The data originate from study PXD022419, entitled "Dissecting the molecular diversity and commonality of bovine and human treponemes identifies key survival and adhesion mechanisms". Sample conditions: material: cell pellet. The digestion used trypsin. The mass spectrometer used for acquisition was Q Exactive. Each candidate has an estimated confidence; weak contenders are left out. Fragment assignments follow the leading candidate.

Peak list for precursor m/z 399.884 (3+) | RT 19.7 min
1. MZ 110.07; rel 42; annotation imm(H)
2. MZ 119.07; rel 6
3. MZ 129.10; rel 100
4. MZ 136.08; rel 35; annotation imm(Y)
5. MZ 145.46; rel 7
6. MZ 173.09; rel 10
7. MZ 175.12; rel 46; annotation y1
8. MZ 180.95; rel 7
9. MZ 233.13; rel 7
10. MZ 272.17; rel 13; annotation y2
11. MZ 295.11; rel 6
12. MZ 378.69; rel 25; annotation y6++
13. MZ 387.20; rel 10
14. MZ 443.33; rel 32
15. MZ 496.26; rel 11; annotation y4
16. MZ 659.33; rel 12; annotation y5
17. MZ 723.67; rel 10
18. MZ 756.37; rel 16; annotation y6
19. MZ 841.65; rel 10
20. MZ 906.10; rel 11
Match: LKAEPYSHPR
Match probability: 98%
Next best: -
Theoretical neutral mass: 1196.6302 Da; Share of listed intensity explained: 48%; Cleavages seen: 5 of 9; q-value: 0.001; Protein: TatD family hydrolase (HMPREF9195_00987, A0AA87TF85); Protein positions: 236-245; Observed mass: 1196.630 Da; Order not fixed by the main ion series: L1-E4, S7-H8